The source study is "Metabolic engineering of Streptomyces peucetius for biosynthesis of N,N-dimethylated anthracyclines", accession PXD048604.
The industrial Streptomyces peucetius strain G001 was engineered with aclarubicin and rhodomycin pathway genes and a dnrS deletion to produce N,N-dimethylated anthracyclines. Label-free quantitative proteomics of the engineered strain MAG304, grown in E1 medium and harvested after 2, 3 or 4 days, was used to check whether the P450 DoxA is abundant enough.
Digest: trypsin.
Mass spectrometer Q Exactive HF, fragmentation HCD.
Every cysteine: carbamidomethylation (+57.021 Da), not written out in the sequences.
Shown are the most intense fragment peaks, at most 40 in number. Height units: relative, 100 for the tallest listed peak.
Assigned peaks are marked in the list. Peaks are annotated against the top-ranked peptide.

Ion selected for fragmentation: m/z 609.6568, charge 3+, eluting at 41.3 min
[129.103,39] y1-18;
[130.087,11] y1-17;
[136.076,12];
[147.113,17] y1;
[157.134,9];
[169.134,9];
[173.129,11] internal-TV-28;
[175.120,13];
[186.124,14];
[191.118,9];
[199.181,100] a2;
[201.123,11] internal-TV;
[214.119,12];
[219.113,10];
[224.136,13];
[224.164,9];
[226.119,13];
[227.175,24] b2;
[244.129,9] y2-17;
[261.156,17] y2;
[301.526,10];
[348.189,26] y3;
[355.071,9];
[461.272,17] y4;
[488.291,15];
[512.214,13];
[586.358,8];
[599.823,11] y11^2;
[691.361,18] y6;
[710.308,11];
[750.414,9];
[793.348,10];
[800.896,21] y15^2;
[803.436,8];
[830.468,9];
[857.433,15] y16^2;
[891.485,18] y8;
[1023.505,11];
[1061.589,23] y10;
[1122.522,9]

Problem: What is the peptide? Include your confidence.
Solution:
* LLADTDHGLTVTELSNK (99%)

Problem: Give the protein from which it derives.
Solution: Helix-turn-helix domain-containing protein (OGH68_13330, A0ABY6I9C6), residues 18 to 34.

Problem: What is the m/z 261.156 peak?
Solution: The m/z 261.156 peak is y2, meaning the last 2 residues (NK), charge 1+.

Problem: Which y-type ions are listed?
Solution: y1, y2, y3, y4, y6, y8, y10, y11, y15 and y16.

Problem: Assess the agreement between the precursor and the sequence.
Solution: The m/z calculates to 609.6547, so the error is +3.5 ppm.